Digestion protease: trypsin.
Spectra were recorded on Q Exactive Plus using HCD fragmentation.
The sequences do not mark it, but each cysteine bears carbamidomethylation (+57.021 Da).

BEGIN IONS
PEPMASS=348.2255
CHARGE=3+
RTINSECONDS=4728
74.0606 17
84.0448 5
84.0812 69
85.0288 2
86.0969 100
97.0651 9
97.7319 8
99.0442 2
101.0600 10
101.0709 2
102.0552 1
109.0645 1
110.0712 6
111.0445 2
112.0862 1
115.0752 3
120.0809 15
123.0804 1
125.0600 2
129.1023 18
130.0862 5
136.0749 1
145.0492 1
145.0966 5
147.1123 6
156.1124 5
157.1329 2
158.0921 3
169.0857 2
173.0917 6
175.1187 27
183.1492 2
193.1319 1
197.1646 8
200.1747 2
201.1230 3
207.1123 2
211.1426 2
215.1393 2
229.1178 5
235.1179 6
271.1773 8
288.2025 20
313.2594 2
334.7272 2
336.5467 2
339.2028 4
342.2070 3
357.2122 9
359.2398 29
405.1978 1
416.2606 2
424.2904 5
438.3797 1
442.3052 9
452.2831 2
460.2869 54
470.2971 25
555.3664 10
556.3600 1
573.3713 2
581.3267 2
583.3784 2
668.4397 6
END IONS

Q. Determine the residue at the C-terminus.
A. R, that is, arginine.

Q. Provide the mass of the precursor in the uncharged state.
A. Subtract 1.00728 from the m/z and multiply the result by 3: 1041.655 Da.

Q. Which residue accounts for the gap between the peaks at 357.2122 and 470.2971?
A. The peaks are 113.0849 apart, matching leucine or isoleucine (L/I) with residue mass 113.0841.

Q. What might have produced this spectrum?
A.
1. KVEILTALR	very strong

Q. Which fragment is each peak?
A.
86.10: immonium L/I
84.08: immonium K-NH3
460.29: y4
359.24: y3
175.12: y1
470.30: b4
288.20: y2
74.06: immonium T
357.21: b3
442.31: a4
271.18: y2-NH3
668.44: y6-H2O
173.09: int(TA)
145.10: int(TA-CO)
229.12: int(VE)
84.04: immonium E-H2O
339.20: b3-H2O
201.12: int(VE-CO)
158.09: y1-NH3
452.28: b4-H2O
215.14: int(LT)
211.14: b2-NH3
200.17: a2
334.73: y6-H2O^2
573.37: y5
583.38: b5
112.09: immonium R-NH3
102.06: immonium E

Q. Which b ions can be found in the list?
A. b3, b4 and b5.

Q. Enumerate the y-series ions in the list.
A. y1, y2, y3, y4 and y5.